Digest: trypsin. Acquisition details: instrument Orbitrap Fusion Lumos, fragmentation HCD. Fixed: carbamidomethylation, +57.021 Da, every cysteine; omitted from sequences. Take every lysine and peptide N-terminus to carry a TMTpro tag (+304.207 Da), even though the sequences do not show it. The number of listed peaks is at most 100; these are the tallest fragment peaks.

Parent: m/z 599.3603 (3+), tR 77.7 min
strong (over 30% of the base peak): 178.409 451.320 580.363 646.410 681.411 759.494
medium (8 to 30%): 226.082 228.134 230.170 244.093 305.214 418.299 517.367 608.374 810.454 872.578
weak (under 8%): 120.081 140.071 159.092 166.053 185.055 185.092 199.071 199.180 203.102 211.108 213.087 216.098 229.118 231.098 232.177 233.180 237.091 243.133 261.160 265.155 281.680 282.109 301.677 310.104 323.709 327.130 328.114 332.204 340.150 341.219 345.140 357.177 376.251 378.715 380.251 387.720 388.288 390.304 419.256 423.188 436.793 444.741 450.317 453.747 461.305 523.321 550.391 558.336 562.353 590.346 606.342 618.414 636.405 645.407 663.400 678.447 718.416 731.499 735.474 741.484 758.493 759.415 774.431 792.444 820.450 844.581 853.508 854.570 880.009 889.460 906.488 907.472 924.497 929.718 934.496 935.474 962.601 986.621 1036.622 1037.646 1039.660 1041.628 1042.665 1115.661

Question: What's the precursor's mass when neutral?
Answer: Subtract 1.00728 from the m/z and multiply the result by 3: 1795.059 Da.

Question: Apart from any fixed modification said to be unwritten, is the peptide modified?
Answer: No, none.

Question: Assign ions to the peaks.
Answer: {"451.320": "y_1", "580.363": "y_2", "681.411": "y_3", "810.454": "y_4", "924.497": "y_5", "418.299": "b_1", "517.367": "b_2", "646.410": "b_3", "759.494": "b_4", "872.578": "b_5", "986.621": "b_6", "1115.661": "b_7", "562.353": "y_2-H2O", "281.680": "y_2-H2O^2", "663.400": "y_3-H2O", "332.204": "y_3-H2O^2", "792.444": "y_4-H2O", "906.488": "y_5-H2O", "907.472": "y_5-NH3", "453.747": "y_5-H2O^2", "741.484": "b_4-H2O", "854.570": "b_5-H2O", "390.304": "a_1", "618.414": "a_3", "731.499": "a_4", "844.581": "a_5", "203.102": "int(ET-CO)", "211.108": "int(VE-H2O)", "213.087": "int(ET-H2O)", "216.098": "int(NE-CO)", "226.082": "int(NE-H2O)", "228.134": "int(LN)", "229.118": "int(VE)", "231.098": "int(ET)", "243.133": "int(EL)", "244.093": "int(NE)", "327.130": "int(NET-H2O)", "341.219": "int(LLN)", "345.140": "int(NET)", "357.177": "int(LNE)", "305.214": "intact tag"}

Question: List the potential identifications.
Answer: IVELLNETEK (very high)

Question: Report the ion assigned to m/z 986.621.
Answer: For m/z 986.621, the assignment is b_6: the first 6 residues (IVELLN), charge 1+.